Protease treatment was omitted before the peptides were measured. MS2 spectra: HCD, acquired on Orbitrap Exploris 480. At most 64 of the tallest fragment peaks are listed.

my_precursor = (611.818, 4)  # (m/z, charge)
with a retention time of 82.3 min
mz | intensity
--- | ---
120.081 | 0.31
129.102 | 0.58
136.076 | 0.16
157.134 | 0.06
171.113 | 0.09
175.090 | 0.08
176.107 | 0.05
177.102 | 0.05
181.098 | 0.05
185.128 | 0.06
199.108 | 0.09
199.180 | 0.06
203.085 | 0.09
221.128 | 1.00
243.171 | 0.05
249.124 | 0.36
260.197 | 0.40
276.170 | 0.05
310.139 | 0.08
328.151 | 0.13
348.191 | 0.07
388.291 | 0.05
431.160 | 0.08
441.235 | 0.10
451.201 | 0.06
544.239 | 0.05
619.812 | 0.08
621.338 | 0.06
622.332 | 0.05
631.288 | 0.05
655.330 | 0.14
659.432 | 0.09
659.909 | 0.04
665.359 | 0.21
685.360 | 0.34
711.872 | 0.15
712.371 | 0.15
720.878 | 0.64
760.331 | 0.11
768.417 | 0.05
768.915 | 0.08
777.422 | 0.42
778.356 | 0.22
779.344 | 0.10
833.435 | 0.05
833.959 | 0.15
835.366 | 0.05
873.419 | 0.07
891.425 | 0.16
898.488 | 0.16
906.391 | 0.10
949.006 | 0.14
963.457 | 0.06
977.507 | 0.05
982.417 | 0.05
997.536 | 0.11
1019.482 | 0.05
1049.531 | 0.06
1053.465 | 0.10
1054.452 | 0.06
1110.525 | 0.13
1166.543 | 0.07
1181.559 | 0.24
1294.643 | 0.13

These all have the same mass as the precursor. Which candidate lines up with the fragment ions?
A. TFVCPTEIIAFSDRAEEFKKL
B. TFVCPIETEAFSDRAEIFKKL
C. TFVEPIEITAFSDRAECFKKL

Candidate A. Tally of matched b and y ions: 14 for A, 10 for B and 4 for C.

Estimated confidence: near certain
Fragment ions: y2+ at 260.197, y3+ at 388.291, y11++ at 685.360, y12++ at 720.878, y13++ at 777.422, y14++ at 833.959, y15++ at 898.488, y16++ at 949.006, y17++ at 997.536, y17+++ at 665.359, b2+ at 249.124, b3+ at 348.191, b4+ at 451.201, b8+ at 891.425, y2-NH3+ at 243.171, y12-H2O++ at 711.872, y12-NH3++ at 712.371, y13-H2O++ at 768.417, y13-NH3++ at 768.915, b6-H2O+ at 631.288, b7-H2O+ at 760.331, b8-H2O+ at 873.419, a2+ at 221.128, internal-IA-CO at 157.134, internal-PT-CO at 171.113, internal-VC-CO at 175.090, internal-PT-H2O at 181.098, internal-IA at 185.128, internal-PT at 199.108, internal-VC at 203.085, internal-FK at 276.170, internal-PTE-H2O at 310.139, internal-PTE at 328.151, internal-CPTE at 431.160, internal-PTEI at 441.235, imm F at 120.081